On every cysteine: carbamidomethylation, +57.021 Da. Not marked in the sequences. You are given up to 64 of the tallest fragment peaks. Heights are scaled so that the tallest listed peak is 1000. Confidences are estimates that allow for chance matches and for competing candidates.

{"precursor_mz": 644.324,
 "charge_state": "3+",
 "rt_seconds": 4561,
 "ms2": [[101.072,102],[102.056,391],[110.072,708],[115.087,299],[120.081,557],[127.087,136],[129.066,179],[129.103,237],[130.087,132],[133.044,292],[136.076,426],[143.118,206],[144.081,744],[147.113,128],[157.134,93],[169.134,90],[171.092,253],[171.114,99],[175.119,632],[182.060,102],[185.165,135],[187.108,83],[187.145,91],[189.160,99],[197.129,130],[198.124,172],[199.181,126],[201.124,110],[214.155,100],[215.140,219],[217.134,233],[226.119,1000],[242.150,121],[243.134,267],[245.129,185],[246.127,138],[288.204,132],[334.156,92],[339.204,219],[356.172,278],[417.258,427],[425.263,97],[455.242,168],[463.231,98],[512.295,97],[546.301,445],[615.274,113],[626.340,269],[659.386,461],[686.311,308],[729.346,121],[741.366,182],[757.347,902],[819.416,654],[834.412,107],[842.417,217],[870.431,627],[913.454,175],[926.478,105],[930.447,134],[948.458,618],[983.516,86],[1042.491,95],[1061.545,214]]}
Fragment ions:
m/z 102.056: immonium E
m/z 110.072: immonium H
m/z 120.081: immonium F
m/z 133.044: immonium C(cam)
m/z 175.119: y1
m/z 215.140: int(LE-CO)
m/z 243.134: int(LE)
m/z 356.172: b3
m/z 417.258: y2
m/z 455.242: b4
m/z 546.301: y3
m/z 615.274: b5
m/z 659.386: y4
m/z 686.311: b6
m/z 757.347: b7
m/z 819.416: y5
m/z 870.431: b8
m/z 930.447: y6-H2O
m/z 948.458: y6
m/z 983.516: b9
m/z 1061.545: y7
Best hit: AFHVCAAILECLEK(+114.04)R
Confidence in the match: 99%
Mods: a diglycine remnant of ubiquitin on K14
Elemental formula: C83H135N25O24S2
Monoisotopic mass: 1929.9553 Da
Bonds covered: 12 of 14
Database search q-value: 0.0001
Organism: Homo sapiens
Precursor neutral mass: 1929.950 Da

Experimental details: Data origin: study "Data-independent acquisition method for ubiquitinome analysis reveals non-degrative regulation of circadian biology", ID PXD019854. The specimen is from Homo sapiens. Recorded for this sample: strain: U2OS; material: cells; treatment: MG132 (proteasome inhibitor); dose: 10 µM; time: 4 h; medium: DMEM with 10% fetal bovine serum; extract: diGly (K-ε-GG) antibody enrichment; fraction: pool P1. The protease here was trypsin. Instrument: Q Exactive (fragmentation by HCD).